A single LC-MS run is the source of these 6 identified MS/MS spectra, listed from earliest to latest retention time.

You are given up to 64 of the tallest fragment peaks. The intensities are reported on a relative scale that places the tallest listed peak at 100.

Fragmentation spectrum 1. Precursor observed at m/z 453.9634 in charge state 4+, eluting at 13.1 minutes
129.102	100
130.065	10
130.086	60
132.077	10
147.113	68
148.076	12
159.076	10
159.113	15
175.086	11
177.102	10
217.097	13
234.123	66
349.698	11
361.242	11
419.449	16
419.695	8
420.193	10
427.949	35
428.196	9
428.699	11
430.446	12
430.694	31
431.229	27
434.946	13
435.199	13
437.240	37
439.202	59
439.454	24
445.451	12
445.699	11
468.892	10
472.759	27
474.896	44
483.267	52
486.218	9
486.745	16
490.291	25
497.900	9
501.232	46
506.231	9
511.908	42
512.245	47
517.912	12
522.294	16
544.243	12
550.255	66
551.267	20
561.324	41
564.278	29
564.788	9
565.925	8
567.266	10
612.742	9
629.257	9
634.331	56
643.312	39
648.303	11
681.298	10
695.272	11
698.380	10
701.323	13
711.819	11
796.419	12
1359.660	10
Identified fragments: 129.102 is y1-18, 130.086 is y1-17, 147.113 is y1, 349.698 is y6^2, 361.242 is y3, 431.229 is y7^2, 474.896 is y12^3, 486.745 is y8-18^2, 490.291 is y4, 561.324 is y5, 564.278 is y9^2, 643.312 is y11^2, 698.380 is y6
Putative IDs:
  [+42.0106]-NFSHGTHEYHAETIK [confident, 99%]
Modified residues: acetylation on the N-terminus
Backbone bonds with an ion: 9 of 14
Organism: Homo sapiens
Precursor neutral mass: 1811.824 Da

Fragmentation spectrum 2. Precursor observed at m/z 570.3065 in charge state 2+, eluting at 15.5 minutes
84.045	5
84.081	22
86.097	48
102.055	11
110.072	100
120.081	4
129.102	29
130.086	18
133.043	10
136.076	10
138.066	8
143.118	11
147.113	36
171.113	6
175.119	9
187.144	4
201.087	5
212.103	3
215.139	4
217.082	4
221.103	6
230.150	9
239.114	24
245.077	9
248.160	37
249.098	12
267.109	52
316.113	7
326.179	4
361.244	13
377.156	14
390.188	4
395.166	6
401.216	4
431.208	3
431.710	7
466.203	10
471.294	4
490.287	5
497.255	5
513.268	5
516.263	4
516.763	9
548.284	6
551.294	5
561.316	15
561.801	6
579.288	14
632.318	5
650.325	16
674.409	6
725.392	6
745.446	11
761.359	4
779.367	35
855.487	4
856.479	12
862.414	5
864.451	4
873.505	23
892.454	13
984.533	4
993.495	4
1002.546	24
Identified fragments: 84.045 is immonium E-18, 84.081 is immonium K-17, 86.097 is immonium L/I, 102.055 is immonium E, 110.072 is immonium H, 129.102 is y1-18, 130.086 is y1-17, 147.113 is y1, 187.144 is int LT-28, 201.087 is int AE, 215.139 is int LT, 230.150 is y2-18, 239.114 is a2, 248.160 is y2, 249.098 is b2-18, 267.109 is b2, 361.244 is y3, 377.156 is b3-18, 390.188 is b7^2, 395.166 is b3, 466.203 is b4, 490.287 is y4, 497.255 is b9^2, 551.294 is a5, 579.288 is b5, 632.318 is b6-18, 650.325 is b6, 674.409 is y6, 745.446 is y7, 761.359 is b7-18, 779.367 is b7, 855.487 is y8-18, 856.479 is y8-17, 864.451 is a8, 873.505 is y8, 892.454 is b8, 984.533 is y9-18, 993.495 is b9, 1002.546 is y9
Putative IDs:
  HEQALAELTK [confident, 99%]
Modified residues: none
Backbone bonds with an ion: 9 of 9
Organism: Homo sapiens
Precursor neutral mass: 1138.598 Da

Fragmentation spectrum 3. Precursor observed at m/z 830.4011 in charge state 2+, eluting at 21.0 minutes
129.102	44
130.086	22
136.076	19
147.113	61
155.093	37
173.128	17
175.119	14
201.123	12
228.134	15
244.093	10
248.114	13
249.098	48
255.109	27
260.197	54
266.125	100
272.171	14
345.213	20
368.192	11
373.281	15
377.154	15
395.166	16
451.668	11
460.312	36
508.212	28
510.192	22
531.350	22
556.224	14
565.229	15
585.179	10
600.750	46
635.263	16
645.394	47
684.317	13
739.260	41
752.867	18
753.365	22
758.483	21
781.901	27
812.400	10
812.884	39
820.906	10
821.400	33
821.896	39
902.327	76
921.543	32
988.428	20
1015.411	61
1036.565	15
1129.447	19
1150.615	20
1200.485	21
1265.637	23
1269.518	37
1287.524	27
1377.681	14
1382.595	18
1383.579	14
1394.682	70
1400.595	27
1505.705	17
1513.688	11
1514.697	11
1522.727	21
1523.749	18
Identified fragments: 129.102 is y1-18, 130.086 is y1-17, 136.076 is immonium Y, 147.113 is y1, 173.128 is int SL-28, 201.123 is int SL, 228.134 is int IN, 248.114 is b2-18, 249.098 is b2-17, 260.197 is y2, 266.125 is b2, 373.281 is y3, 377.154 is b3-18, 395.166 is b3, 451.668 is b7^2, 460.312 is y4, 508.212 is b8^2, 510.192 is b4, 531.350 is y5, 556.224 is b9-18^2, 565.229 is b9^2, 600.750 is b10^2, 635.263 is b11-18^2, 645.394 is y6, 739.260 is b6, 752.867 is y13-18^2, 753.365 is y13-17^2, 758.483 is y7, 821.400 is p-18^2, 821.896 is p-17^2, 902.327 is b7, 921.543 is y8, 1015.411 is b8, 1036.565 is y9, 1129.447 is b9, 1150.615 is y10, 1200.485 is b10, 1265.637 is y11, 1269.518 is b11-18, 1287.524 is b11, 1382.595 is b12-18, 1383.579 is b12-17, 1394.682 is y12, 1400.595 is b12, 1505.705 is y13-17, 1513.688 is b13, 1514.697 is b13+i, 1522.727 is y13
Putative IDs:
  HQEDNDYINASLIK [confident, 99%]
Modified residues: none
Backbone bonds with an ion: 13 of 13
Organism: Homo sapiens
Precursor neutral mass: 1658.788 Da

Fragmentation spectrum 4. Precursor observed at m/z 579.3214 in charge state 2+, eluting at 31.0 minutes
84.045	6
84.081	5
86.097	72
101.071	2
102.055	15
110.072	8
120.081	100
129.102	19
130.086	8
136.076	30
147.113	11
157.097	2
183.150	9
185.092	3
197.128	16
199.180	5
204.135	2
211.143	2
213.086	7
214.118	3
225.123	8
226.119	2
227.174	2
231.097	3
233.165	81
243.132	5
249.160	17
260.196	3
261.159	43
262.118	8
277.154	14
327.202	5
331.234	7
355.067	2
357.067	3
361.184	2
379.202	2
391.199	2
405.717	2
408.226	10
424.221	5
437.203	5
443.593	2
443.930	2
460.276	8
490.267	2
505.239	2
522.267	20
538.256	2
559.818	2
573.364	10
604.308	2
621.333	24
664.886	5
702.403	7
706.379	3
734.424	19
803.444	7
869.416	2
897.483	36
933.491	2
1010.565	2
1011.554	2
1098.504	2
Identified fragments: 84.081 is immonium K-17, 86.097 is immonium L/I, 120.081 is immonium F, 129.102 is y1-18, 130.086 is y1-17, 136.076 is immonium Y, 147.113 is y1, 214.118 is int VN, 233.165 is a2, 249.160 is int LY-28, 261.159 is b2, 262.118 is int NF, 277.154 is int LY, 327.202 is int LVN, 361.184 is int VNF, 391.199 is y3-17, 408.226 is y3, 424.221 is b3, 490.267 is int YLVN, 505.239 is y4-17, 522.267 is y4, 604.308 is y5-17, 621.333 is y5, 734.424 is y6, 897.483 is b7, 1010.565 is y8
Putative IDs:
  FLYLVNFNK [confident, 99%]
Modified residues: none
Backbone bonds with an ion: 8 of 8
Organism: Homo sapiens
Precursor neutral mass: 1156.628 Da

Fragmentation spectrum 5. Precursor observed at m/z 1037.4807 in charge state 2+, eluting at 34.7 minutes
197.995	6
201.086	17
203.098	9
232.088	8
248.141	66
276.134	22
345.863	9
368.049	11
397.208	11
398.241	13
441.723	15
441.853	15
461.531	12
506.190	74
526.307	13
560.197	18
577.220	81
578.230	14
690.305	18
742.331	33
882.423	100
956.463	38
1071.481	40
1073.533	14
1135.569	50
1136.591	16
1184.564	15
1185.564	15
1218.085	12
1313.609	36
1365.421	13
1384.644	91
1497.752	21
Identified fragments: 201.086 is int EA, 397.208 is y3, 506.190 is b4, 577.220 is b5, 690.305 is b6, 742.331 is y6, 956.463 is y8, 1071.481 is y9, 1184.564 is y10, 1185.564 is y10+i, 1313.609 is y11, 1384.644 is y12, 1497.752 is y13
Putative IDs:
  [+43.0058]-AFDEAIAELDTLSEESYK [confident, 99%]
Modified residues: carbamylation on the N-terminus
Backbone bonds with an ion: 9 of 17
Organism: Homo sapiens
Precursor neutral mass: 2072.947 Da

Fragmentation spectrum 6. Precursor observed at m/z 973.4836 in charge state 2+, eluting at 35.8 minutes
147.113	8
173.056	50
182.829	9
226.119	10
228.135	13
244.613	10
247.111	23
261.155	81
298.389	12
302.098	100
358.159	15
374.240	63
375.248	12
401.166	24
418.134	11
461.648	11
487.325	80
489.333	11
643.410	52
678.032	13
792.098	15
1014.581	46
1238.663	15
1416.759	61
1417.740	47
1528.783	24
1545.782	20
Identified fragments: 147.113 is y1, 173.056 is b2, 228.135 is int VQ, 261.155 is y2, 302.098 is b3, 374.240 is y3, 401.166 is b4, 487.325 is y4, 643.410 is y6, 1014.581 is y9, 1416.759 is y12
Putative IDs:
  GDEVQC[+57.0215]EIEELGVIINK at M+1 [probable, 90%]
Modified residues: carbamidomethylation on C6
Backbone bonds with an ion: 10 of 16
Precursor neutral mass: 1944.953 Da (M+1 peak)

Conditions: The sample derives from Homo sapiens. Recorded for this sample: run type: fraction series; strain: Hep3B; material: cells; health: hepatocellular carcinoma; method: Q Exactive, data-dependent LC-MS/MS; fraction: fraction 23. Peptides were fragmented with HCD.